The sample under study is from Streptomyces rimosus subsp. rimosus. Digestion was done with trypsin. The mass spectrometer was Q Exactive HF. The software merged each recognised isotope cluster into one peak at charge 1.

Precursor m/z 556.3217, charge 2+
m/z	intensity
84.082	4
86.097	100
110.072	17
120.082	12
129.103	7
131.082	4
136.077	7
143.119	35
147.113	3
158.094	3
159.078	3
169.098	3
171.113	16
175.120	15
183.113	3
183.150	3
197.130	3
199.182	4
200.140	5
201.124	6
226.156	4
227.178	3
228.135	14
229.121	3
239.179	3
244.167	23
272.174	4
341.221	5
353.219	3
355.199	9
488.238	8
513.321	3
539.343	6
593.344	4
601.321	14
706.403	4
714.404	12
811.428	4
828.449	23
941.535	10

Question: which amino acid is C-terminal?
Lysine, symbol K.

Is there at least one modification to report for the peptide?
No, none.

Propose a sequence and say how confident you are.
1. GIINLLDEPK 0.99

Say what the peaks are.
{"147.113": "y1", "244.167": "y2", "488.238": "y4", "601.321": "y5", "714.404": "y6", "828.449": "y7", "941.535": "y8", "171.113": "b2", "129.103": "y1-H2O", "226.156": "y2-H2O", "355.199": "y3-H2O", "811.428": "y7-NH3", "143.119": "a2", "199.182": "internal II-CO", "200.140": "internal IN-CO", "201.124": "internal LD-CO", "227.178": "internal II", "228.135": "internal IN", "229.121": "internal LD", "341.221": "internal IIN", "84.082": "imm(K-NH3)", "86.097": "imm(L/I)"}